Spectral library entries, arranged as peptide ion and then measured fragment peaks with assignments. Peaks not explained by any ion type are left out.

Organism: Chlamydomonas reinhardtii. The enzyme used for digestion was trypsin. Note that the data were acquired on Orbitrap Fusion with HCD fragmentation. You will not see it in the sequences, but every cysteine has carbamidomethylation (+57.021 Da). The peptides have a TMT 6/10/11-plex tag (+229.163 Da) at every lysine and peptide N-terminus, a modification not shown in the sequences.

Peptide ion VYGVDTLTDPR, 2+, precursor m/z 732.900
175.119;8 [y1] 230.171;6 [whole tag] 254.161;2 [y2-H2O] 255.145;5 [y2-NH3] 272.172;100 [y2] 301.244;4 [a1] 329.239;8 [b1] 492.303;5 [b2]
549.324;4 [b3] 620.400;2 [a4] 648.394;5 [b4] 702.380;3 [y6] 763.420;14 [b5] 864.469;5 [b6] 949.561;1 [a7] 977.553;4 [b7]
1078.600;2 [b8] 1136.561;2 [y10] 1175.617;3 [b9-H2O] 1193.627;46 [b9]
Certainty: very high, 99%

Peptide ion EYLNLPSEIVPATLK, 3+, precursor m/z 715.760
102.055;1 [imm. E] 141.103;4 [internal PA-CO] 167.082;5 [internal PS-H2O] 169.098;5 [internal PA] 185.093;3 [internal PS] 197.129;1 [internal VP] 230.171;4 [whole tag] 252.135;1 [internal PAT-H2O]
270.145;3 [internal PAT] 296.125;18 [internal PSE-H2O] 314.135;12 [internal PSE] 359.213;1 [b1] 370.748;6 [y5-H2O++] 376.276;17 [y1] 379.753;12 [y5++] 427.220;5 [internal LPSE]
429.288;2 [y6++] 489.361;11 [y2] 522.277;4 [b2] 526.289;2 [internal PSEIV] 590.410;19 [y3] 635.362;7 [b3] 643.437;1 [y4-H2O] 661.447;10 [y4]
721.413;1 [a4] 740.490;4 [y5-H2O] 749.406;35 [b4] 758.499;100 [y5] 834.495;5 [a5] 845.463;1 [b5-NH3] 857.570;7 [y6] 862.490;62 [b5]
970.652;1 [y7] 1028.564;1 [b7-H2O] 1046.579;2 [b7] 1175.620;7 [b8]
Certainty: very high, 99%

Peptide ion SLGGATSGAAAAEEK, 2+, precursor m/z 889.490
230.170;97 [whole tag] 289.208;9 [a1] 317.203;57 [b1] 376.276;58 [y1] 402.292;19 [a2] 430.287;41 [b2] 487.308;34 [b3] 505.319;53 [y2]
544.330;34 [b4] 587.371;19 [a5] 615.368;56 [b5] 634.362;38 [y3] 688.422;8 [a6] 705.400;48 [y4] 716.417;41 [b6] 775.451;10 [a7]
776.436;48 [y5] 785.438;6 [b7-H2O] 803.447;28 [b7] 847.473;43 [y6] 860.470;29 [b8] 880.487;100 [precursor-H2O++] 903.508;10 [a9] 918.510;19 [y7]
931.505;49 [b9] 975.531;46 [y8] 1002.545;50 [b10] 1062.566;48 [y9] 1073.579;46 [b11] 1144.614;35 [b12] 1163.611;52 [y10] 1234.652;18 [y11]
1273.663;43 [b13] 1274.645;13 [y12-NH3] 1291.673;28 [y12] 1348.693;69 [y13] 1402.705;41 [b14] 1461.771;28 [y14]
Certainty: very high, 99%